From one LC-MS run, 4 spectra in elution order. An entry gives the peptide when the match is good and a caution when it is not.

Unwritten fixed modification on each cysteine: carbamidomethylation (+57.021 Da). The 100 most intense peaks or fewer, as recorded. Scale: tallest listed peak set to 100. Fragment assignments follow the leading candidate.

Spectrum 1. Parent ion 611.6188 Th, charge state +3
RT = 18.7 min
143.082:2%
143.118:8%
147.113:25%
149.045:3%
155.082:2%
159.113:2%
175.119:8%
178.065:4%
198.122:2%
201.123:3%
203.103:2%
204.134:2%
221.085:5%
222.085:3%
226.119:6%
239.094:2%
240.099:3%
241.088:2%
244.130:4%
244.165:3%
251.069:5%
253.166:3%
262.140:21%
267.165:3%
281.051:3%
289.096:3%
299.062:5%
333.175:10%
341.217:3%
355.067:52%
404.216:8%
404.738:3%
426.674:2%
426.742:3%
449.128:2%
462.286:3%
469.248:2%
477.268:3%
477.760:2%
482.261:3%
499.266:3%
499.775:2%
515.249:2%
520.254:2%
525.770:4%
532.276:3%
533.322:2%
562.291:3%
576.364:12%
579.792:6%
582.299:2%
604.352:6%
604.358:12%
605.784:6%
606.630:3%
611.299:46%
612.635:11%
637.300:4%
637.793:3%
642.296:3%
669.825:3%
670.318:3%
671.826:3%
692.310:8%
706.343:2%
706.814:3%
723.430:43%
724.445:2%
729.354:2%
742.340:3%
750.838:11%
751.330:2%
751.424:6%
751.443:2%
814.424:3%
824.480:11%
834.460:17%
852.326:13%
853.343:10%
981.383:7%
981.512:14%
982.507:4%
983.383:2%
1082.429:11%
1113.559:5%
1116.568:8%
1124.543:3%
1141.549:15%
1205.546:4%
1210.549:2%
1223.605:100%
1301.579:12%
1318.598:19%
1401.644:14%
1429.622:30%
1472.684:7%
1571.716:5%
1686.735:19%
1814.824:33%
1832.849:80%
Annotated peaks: no ion series assigned
Possible peptides: not identified
Precursor neutral mass: 1831.835 Da

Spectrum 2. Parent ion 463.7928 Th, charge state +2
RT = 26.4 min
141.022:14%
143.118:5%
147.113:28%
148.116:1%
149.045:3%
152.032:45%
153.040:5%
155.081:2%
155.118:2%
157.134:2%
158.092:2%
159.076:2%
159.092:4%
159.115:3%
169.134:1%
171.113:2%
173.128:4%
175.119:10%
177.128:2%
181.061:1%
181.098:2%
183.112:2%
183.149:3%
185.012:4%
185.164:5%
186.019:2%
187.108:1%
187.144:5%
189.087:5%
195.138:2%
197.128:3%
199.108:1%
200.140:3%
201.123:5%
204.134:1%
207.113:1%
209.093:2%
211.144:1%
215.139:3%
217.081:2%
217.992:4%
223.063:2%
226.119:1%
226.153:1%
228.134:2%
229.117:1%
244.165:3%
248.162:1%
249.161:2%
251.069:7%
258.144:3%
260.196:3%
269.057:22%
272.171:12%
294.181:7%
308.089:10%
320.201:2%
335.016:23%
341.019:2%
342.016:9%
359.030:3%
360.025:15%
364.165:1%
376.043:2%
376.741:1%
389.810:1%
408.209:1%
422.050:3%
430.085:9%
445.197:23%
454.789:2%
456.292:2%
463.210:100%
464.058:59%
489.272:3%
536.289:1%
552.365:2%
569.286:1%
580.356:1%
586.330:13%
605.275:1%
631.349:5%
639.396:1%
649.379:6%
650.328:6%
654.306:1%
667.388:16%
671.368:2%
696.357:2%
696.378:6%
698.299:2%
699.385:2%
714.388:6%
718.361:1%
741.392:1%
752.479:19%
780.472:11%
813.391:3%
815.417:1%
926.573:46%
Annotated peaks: 147.113 y1 +K; 260.196 y2 +I; 155.081 b2 +GP; 580.356 b6; 667.388 b7 +S; 780.472 b8 +I; 649.379 b7-H2O; 226.153 a3; 552.365 a6; 639.396 a7; 752.479 a8; 454.789 prec-H2O++; 926.573 prec; 148.116 y1 13C
Possible peptides:
  GPVRGISIK, tentative
Precursor neutral mass: 925.571 Da

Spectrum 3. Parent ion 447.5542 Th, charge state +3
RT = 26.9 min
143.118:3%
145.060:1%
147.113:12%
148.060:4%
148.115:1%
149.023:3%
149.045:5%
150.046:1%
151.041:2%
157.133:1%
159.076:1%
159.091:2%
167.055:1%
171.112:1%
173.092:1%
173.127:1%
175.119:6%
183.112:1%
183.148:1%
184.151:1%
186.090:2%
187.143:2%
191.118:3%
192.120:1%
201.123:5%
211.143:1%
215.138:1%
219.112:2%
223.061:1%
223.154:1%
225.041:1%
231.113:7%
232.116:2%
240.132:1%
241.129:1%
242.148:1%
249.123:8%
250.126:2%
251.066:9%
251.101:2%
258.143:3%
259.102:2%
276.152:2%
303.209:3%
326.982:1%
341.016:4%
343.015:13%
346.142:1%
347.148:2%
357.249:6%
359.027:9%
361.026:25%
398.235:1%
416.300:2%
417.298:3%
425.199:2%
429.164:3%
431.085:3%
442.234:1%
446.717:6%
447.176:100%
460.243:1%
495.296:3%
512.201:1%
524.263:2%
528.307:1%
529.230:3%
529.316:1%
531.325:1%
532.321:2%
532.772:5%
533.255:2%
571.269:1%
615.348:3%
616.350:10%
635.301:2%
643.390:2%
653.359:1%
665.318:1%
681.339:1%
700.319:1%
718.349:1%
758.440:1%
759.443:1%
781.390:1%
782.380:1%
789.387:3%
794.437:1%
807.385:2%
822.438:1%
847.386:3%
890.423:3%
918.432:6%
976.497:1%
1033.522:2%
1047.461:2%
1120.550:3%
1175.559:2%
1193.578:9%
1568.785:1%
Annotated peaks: 147.113 y1 +K; 276.152 y2 +E; 807.385 y7; 532.772 y9++ +TR; 1193.578 y10 +E; 718.349 b6; 847.386 b7 +E; 533.255 b9++ +FA; 258.143 y2-H2O; 789.387 y7-H2O; 524.263 y9-NH3++; 1175.559 y10-H2O; 259.102 b2-H2O; 249.123 a2; 148.115 y1 13C; 250.126 a2 13C
Possible peptides:
  FETRPSEFAEK, fairly confident
Mods: none; Precursor error: -0.0 ppm; Bond coverage: 7 of 10; Precursor neutral mass: 1339.641 Da; Stretches of unproven order: T3-R4, P5-S6, F8-A9

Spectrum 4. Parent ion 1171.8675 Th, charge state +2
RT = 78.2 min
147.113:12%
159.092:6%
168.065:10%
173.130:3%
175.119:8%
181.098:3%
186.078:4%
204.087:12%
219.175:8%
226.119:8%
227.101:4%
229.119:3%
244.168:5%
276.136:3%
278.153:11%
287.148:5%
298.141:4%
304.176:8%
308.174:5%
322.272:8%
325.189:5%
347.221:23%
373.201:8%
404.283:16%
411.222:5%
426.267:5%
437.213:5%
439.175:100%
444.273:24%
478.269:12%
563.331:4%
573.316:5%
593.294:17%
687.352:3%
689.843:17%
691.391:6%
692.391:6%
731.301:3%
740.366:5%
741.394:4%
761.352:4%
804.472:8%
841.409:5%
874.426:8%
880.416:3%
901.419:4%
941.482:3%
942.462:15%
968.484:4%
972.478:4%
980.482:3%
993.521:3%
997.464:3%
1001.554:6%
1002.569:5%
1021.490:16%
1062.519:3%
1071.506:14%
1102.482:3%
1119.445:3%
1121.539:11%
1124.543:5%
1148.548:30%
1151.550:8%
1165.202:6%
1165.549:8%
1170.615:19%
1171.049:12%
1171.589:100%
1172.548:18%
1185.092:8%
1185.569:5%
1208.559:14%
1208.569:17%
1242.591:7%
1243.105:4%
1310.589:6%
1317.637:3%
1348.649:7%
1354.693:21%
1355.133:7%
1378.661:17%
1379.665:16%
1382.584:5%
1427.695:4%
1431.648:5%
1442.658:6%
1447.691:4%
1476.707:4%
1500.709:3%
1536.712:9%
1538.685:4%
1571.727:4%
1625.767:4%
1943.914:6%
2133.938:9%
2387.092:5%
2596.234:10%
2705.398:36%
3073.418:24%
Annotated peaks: no ion series assigned
Possible peptides: none found
Precursor neutral mass: 2341.720 Da

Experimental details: Sample: Homo sapiens. The study compares the glomerular proteome of two forms of C3 glomerulopathy, dense deposit disease and C3 glomerulonephritis, to explain why deposits appear dense only in dense deposit disease. Glomeruli were laser-microdissected from kidney biopsies of patient cases and controls and analysed by label-free LC-MS/MS. Peptides were generated by digestion with trypsin.